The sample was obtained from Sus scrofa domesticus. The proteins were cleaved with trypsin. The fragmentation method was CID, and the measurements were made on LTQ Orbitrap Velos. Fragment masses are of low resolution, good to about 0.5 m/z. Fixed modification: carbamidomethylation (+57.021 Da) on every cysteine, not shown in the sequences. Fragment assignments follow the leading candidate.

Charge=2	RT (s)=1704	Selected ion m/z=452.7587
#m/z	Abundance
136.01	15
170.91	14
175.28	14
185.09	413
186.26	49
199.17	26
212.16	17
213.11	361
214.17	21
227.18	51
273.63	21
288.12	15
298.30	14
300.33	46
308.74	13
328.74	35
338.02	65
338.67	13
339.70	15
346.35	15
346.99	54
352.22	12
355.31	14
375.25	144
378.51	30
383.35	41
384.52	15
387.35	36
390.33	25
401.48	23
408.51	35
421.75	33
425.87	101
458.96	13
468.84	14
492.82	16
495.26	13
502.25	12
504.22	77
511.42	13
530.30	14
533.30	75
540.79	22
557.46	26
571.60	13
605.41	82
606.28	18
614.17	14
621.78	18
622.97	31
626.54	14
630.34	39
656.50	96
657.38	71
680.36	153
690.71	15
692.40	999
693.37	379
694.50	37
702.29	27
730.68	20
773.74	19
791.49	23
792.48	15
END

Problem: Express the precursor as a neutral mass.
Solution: The value is 903.503 Da, the product of (m/z − 1.00728) and 2.

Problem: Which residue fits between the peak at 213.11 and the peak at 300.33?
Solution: A gap of 87.22 fits serine (S), residue mass 87.03.

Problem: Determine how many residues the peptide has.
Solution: It has 8 residues.

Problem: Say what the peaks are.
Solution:
375.25,y(3) +SLR
504.22,y(4) +E
605.41,y(5) +T
692.40,y(6) +S
791.49,y(7) +V
213.11,b(2) +LV
300.33,b(3) +S
383.35,b(4)-H2O
185.09,a(2)
384.52,b(4)-H2O isotope
606.28,y(5) isotope
693.37,y(6) isotope

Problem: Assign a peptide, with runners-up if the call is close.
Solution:
1. LVSTESLR 0.99

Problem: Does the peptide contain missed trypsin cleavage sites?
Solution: None present.

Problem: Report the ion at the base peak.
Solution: m/z 692.40 corresponds to y(6), i.e. the last 6 residues (STESLR), charge 1+.

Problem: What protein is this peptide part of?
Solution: Mitochondria-eating protein (SPATA18, D5K8A2), residues 8 to 15.